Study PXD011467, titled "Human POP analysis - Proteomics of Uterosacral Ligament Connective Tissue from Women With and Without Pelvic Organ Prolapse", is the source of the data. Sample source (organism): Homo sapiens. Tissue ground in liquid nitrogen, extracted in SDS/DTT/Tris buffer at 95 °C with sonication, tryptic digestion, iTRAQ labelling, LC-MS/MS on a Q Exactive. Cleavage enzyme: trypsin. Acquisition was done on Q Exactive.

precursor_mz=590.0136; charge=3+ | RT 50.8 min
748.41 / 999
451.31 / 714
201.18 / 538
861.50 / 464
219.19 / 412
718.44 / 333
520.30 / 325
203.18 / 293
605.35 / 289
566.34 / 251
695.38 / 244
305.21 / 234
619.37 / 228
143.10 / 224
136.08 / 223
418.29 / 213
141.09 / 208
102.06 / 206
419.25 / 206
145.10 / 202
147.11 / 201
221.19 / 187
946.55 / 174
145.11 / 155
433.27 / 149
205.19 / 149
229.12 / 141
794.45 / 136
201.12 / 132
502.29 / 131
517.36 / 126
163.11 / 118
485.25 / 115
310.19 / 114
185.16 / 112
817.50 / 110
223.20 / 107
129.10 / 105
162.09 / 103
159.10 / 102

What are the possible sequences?
1. [+304.2054]-NTVELLVEDK[+304.2054] (99%)

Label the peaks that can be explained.
  451.31 y1
  566.34 y2
  695.38 y3
  794.45 y4
  419.25 b1
  520.30 b2
  619.37 b3
  748.41 b4
  861.50 b5
  502.29 b2-H2O
  102.06 immonium E
  305.21 cleaved tag

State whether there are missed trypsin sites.
No.

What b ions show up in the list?
b1, b2, b3, b4 and b5.